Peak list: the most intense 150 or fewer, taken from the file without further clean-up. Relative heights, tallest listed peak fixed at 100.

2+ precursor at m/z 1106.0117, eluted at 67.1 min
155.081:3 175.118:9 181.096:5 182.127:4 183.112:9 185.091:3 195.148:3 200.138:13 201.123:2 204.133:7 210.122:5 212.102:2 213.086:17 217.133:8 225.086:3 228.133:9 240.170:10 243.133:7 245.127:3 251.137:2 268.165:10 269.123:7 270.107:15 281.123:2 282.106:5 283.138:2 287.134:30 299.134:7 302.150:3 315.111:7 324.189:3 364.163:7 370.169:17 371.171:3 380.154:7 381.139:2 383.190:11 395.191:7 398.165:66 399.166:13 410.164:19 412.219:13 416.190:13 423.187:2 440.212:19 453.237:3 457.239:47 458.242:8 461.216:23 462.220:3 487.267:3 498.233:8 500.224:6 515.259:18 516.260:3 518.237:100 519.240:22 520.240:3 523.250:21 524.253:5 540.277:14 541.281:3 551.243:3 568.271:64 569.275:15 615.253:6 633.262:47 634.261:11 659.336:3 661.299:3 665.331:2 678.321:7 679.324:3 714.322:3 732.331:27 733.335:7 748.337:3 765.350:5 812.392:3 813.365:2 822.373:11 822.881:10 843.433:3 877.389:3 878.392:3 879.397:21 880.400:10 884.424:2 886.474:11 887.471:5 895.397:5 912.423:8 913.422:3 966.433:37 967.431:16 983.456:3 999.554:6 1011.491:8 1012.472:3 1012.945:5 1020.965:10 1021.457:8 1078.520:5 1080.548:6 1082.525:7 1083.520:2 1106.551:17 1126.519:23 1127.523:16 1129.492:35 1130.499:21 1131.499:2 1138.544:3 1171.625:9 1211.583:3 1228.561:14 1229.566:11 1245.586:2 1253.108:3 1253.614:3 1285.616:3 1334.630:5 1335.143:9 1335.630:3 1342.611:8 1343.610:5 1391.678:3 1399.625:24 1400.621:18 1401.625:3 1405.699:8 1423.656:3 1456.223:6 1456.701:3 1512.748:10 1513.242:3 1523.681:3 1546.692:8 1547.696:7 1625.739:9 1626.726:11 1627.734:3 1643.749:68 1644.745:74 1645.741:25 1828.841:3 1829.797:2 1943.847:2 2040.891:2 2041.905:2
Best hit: (cam)-LPDGQPFGNVYSFVDGPC(cam)GK
How sure: highly likely, 90%
Modified residues: carbamidomethylation on the N-terminus and carbamidomethylation on C18
Elemental formula: C99H143N25O31S
Calculated mass: 2210.0103 Da
Error: -0.6 ppm
Matched intensity: 68%
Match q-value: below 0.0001
Protein match: CREG-like beta-barrel domain-containing protein (PTTT1_LOCUS20272, A0A8J9T292)
Residues: 60-79
Protein's organism: Phaeodactylum tricornutum
What each peak is: 518.237 = y5, 1644.745 = y15 M+1, 1643.749 = y15, 398.165 = int PDGQ, 568.271 = b5, 633.262 = y6, 966.433 = y9, 1129.492 = y10, 732.331 = y7, 1645.741 = y15 M+2, 1399.625 = y13, 461.216 = y4, 519.240 = y5 M+1, 879.397 = y8, 1130.499 = y10 M+1, 440.212 = b4, 515.259 = int PFGNV, 1400.621 = y13 M+1, 213.086 = int PD, 967.431 = y9 M+1, 270.107 = int PDG, 569.275 = b5 M+1, 540.277 = a5, 1228.561 = y11, 416.190 = int PFGN, 412.219 = a4, 399.166 = int PDGQ M+1, 1626.726 = y15-NH3, 822.373 = y15²⁺, 383.190 = b3, 634.261 = y6 M+1, 1229.566 = y11 M+1, 268.165 = b2, 822.881 = y15²⁺ M+1, 240.170 = a2, 880.400 = y8 M+1, 1020.965 = y19²⁺, 1625.739 = y15-H2O, 1546.692 = y14, 1342.611 = y12, 217.133 = int PF-CO, 364.163 = y3, 204.133 = y2, 733.335 = y7 M+1, 678.321 = int PFGNVY, 1082.525 = b10, 1547.696 = y14 M+1, 315.111 = int GPC(cam), 615.253 = y6-H2O, 1343.610 = y12 M+1, 185.091 = int PD-CO, 516.260 = int PFGNV M+1, 1401.625 = y13 M+2, 541.281 = a5 M+1, 1828.841 = y17, 520.240 = y5 M+2, 551.243 = b5-NH3, 714.322 = y7-H2O, 155.081 = int GP, 1627.734 = y15-NH3 M+1, 812.392 = b7, 245.127 = int PF, 462.220 = y4 M+1, 679.324 = int PFGNVY M+1, 302.150 = int PFG, 983.456 = b9, 1943.847 = y18, 1083.520 = b10 M+1, 2040.891 = y19, 1131.499 = y10 M+2, 813.365 = y15-H2O²⁺, 2041.905 = y19 M+1, 283.138 = int GQP, 1245.586 = b11

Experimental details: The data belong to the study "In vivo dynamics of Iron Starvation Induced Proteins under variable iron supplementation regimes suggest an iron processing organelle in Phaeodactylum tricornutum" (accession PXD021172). Origin (species): Phaeodactylum tricornutum. Conditions of this sample: material: cells. Proteolysis was carried out with trypsin. Instrument = Q Exactive Plus.